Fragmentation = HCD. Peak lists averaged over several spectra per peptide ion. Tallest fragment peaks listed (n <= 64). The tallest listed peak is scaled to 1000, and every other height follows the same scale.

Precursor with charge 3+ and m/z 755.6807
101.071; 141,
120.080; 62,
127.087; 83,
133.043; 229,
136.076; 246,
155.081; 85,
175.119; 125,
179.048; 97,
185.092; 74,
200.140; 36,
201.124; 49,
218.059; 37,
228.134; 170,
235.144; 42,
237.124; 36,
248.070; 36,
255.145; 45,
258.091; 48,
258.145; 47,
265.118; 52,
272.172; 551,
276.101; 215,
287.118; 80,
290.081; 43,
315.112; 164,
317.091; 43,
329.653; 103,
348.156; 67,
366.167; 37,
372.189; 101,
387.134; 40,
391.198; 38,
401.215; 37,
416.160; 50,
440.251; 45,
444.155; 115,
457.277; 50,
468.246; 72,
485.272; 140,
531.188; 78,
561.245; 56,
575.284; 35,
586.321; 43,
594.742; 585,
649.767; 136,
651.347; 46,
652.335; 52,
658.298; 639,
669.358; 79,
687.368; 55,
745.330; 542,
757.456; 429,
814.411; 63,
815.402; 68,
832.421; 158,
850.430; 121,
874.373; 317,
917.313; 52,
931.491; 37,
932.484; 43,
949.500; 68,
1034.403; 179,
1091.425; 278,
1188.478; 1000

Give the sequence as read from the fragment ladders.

With m/z 755.6807 and charge 3+, the precursor has a neutral mass of 2264.020 Da.

The y series goes from the C-terminus, and its starting value is water plus a proton (19.018):
y1 175.119: +156.101 = R
y2 272.172: +97.053 = P
y3 401.215: +129.043 = E
y(n) 561.245: +160.030 = possibly C + G
y(n) 658.298: +97.053 = P
y(n) 745.330: +87.032 = S
y(n) 874.373: +129.043 = E
y(n) 1034.403: +160.030 = possibly C + G
y(n) 1091.425: +57.022 = G
y(n) 1188.478: +97.053 = P
MH+ minus the last y ion: 1076.55 = an unassigned stretch

b series, N-terminal end first, starting from the mass of a proton (1.007):
b(n) 258.145: +257.138 = possibly E + K, or R + T
b(n) 372.189: +114.044 = N
b(n) 485.272: +113.083 = L/I
b(n) 586.321: +101.049 = T
b(n) 687.368: +101.047 = T
b(n) 850.430: +163.062 = Y
b(n) 949.500: +99.070 = V

Joining the ladders at b 949.500 and y 1188.478: 128.06 = Q

Result: <257.138>NLTTYVQPG<160.030>ESP<160.030>EPR, incomplete where a mass is shown. L stands for leucine or isoleucine, which have the same mass.

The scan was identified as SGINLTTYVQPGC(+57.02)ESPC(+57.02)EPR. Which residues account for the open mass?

The gap of 257.138 is SGI, calculated 257.138.
The gap of 160.030 is C(+57.02), calculated 160.031.
The gap of 160.030 is C(+57.02), calculated 160.031.
Peptide mass: 2264.020 Da (calculated).

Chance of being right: 99%
Matched peaks:
1188.478  y10
658.298  y5
594.742  y10²⁺
272.172  y2
745.330  y6
874.373  y7
1091.425  y9
136.076  imm. Y
133.043  imm. C(cam)
1034.403  y8
228.134  int IN
315.112  int PGC(+57.02)
832.421  b8-H2O
101.071  imm. Q
485.272  b5
649.767  y11-H2O²⁺
175.119  y1
850.430  b8
444.155  int PGC(+57.02)E
329.653  y5²⁺
372.189  b4
155.081  int PG
127.087  int PG-CO
669.358  b7-H2O
531.188  int PGC(+57.02)ES
185.092  int SP
468.246  b5-NH3
949.500  b9
348.156  int TTY-H2O
561.245  y4
687.368  b7
265.118  int TY
457.277  a5
258.091  int PC(+57.02)
258.145  b3
255.145  y2-NH3
586.321  b6
290.081  int C(+57.02)E
932.484  b9-H2O M+1
387.134  int PC(+57.02)E
391.198  int YVQ
366.167  int TTY
218.059  int GC(+57.02)
931.491  b9-H2O
401.215  y3
237.124  int TY-CO
200.140  int IN-CO